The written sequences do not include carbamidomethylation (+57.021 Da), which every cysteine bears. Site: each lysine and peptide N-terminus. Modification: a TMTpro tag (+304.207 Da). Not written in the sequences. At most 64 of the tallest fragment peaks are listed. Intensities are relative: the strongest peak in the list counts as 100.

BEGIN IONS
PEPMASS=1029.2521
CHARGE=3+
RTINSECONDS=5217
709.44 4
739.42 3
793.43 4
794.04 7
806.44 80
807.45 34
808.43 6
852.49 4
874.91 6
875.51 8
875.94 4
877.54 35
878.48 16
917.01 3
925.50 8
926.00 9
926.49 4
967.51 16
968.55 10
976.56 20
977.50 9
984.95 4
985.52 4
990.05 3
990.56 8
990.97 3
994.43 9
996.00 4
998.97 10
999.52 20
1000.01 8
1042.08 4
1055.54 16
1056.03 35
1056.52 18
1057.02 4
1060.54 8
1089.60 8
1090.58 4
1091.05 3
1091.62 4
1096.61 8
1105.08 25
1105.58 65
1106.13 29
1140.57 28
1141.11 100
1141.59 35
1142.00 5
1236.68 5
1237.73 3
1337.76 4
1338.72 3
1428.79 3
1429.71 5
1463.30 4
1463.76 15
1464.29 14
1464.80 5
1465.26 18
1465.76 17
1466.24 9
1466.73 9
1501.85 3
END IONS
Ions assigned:
- 1141.11: b15^2
- 806.44: y5
- 1105.58: b14^2
- 877.54: y6
- 1056.03: b13^2
- 807.45: y5 isotope
- 999.52: b12^2
- 976.56: y7
- 878.48: y6 isotope
- 967.51: b6
- 968.55: b6 isotope
- 977.50: y7 isotope
- 926.00: b11^2
- 1096.61: b7
- 1089.60: y8
- 1236.68: y9
- 852.49: b5
- 1337.76: y10
- 1090.58: y8 isotope
- 709.44: y4
- 1237.73: y9 isotope
- 739.42: b4
- 1338.72: y10 isotope
Proposed peptides:
1) SYALLDEGKYTFIVAPGSNK: 0.99
Modified residues: only the fixed ones | Formula: C124[13C]21H228N26[15N]6O40 | Calculated mass: 3084.7317 Da | Precursor mass error: +0.9 ppm | Intensity explained: 56% | Cleavages seen: 11 of 19 | Source protein: Large ribosomal subunit protein uL23 (rplW, A0A291QEF4) | Protein positions: 60-79 | Species: Streptomyces formicae | Order not shown by the fragments: S1-L4, G8-Y10, G17-K20

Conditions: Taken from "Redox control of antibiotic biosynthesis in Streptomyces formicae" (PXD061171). The specimen is from Streptomyces formicae. Experimental condition: material: whole-cell biomass; medium: SFM agar; time: 5 days growth. The peptides result from digestion with trypsin. Instrument used: Orbitrap Eclipse. Fragmentation used: CID. Fragment m/z values are accurate only to about 0.5.